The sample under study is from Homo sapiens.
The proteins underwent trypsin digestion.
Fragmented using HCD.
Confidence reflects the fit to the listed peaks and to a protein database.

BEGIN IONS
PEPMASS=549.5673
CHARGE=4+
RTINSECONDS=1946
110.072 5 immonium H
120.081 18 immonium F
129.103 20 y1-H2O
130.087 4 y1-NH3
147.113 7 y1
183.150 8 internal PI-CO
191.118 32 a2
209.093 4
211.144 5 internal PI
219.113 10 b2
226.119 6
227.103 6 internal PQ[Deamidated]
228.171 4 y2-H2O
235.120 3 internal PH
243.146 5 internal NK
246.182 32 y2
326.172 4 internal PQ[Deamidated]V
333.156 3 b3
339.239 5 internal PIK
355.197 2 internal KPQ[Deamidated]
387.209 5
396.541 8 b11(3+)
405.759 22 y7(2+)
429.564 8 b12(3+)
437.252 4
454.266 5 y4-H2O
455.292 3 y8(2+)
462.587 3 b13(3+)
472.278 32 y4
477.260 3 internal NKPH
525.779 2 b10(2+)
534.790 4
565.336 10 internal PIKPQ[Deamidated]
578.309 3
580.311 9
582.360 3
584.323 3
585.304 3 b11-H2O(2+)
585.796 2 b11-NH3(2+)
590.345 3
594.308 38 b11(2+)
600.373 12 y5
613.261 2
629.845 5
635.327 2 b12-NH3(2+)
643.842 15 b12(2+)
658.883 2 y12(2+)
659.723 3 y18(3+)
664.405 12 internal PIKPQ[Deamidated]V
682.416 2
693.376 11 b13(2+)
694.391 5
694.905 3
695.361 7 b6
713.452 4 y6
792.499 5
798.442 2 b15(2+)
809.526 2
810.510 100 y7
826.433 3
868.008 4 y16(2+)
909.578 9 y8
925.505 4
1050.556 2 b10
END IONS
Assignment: AFNKPHLANGHVVPIKPQ[Deamidated]VK
Confidence in the match: 0.99
Alternatives: none in contention
Calculated mass: 2194.2375 Da; Explained intensity: 87%; From protein: Mitotic interactor and substrate of PLK1 (MISP, Q8IVT2); Position in protein: 233-252; Precursor neutral mass: 2194.240 Da; Order taken from the database: A1-F2, P5-H6, L7-A8, N9-G10, P17-Q18